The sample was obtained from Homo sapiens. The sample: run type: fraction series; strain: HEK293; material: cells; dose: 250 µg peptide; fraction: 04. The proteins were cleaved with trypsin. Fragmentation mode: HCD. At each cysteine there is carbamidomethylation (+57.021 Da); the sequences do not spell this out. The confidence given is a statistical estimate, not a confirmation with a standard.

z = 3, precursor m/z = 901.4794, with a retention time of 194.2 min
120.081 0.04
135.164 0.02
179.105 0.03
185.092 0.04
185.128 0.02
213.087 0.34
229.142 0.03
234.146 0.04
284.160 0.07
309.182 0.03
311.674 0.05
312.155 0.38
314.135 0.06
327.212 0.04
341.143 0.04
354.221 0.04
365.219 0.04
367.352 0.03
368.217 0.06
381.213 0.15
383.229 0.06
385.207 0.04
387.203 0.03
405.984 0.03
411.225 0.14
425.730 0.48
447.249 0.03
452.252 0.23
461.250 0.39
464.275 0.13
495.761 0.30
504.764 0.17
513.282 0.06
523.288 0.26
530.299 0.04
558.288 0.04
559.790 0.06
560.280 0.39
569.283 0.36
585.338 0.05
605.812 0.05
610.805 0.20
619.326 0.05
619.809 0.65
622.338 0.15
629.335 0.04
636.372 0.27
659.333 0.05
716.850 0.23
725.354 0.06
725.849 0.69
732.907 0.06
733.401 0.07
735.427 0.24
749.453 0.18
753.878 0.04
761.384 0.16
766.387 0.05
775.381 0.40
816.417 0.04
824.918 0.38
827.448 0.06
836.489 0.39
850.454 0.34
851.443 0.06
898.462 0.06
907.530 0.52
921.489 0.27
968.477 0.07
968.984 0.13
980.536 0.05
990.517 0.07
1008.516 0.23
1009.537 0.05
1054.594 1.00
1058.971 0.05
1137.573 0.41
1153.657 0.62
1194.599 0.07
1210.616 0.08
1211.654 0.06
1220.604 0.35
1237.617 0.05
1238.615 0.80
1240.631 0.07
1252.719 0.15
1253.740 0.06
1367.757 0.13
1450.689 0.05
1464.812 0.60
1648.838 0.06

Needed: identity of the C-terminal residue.
Lysine, written K.

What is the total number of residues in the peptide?
Length: 26 residues.

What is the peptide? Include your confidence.
RGIHSAIDASQ(+0.98)TPDVVFASILAAFSK
Estimated probability: 99%
Other possibilities: none close

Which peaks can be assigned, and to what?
{"120.08": "immonium F", "185.09": "internal PD-CO", "185.13": "internal AI", "213.09": "internal PD", "234.15": "y2", "311.67": "b6(2+)", "312.16": "internal PDV", "314.14": "internal TPD", "327.21": "b3", "368.22": "b7(2+)", "381.21": "y3", "411.23": "internal PDVV", "425.73": "b8(2+)", "447.25": "b4-NH3", "452.25": "y4", "461.25": "b9(2+)", "464.28": "b4", "495.76": "b10-H2O(2+)", "504.76": "b10(2+)", "523.29": "y5", "558.29": "internal PDVVF", "560.28": "b11-H2O(2+)", "569.28": "b11(2+)", "610.81": "b12-H2O(2+)", "619.81": "b12(2+)", "622.34": "b6", "636.37": "y6", "659.33": "b13-H2O(2+)", "716.85": "b14-H2O(2+)", "725.85": "b14(2+)", "732.91": "y14(2+)", "735.43": "b7", "749.45": "y7", "766.39": "b15-H2O(2+)", "775.38": "b15(2+)", "816.42": "b16-NH3(2+)", "824.92": "b16(2+)", "836.49": "y8", "850.45": "b8", "898.46": "b17(2+)", "907.53": "y9", "921.49": "b9", "968.48": "b19-H2O(2+)", "968.98": "b19-NH3(2+)", "990.52": "b10-H2O", "1008.52": "b10", "1054.59": "y10", "1137.57": "b11", "1153.66": "y11", "1210.62": "a12", "1220.60": "b12-H2O", "1238.62": "b12", "1252.72": "y12", "1367.76": "y13", "1450.69": "b14", "1464.81": "y14", "1648.84": "b16"}

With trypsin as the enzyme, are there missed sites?
The enzyme failed to cut after R1, giving a count of 1.

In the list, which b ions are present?
b3, b4, b6, b7, b8, b9, b10, b11, b12, b14, b15, b16 and b17.

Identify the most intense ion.
The peak at m/z 1054.594 belongs to y10, i.e. the last 10 residues (FASILAAFSK), charge 1+.

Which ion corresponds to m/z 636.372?
m/z 636.372 is due to y6, that is, the last 6 residues (LAAFSK), charge 1+.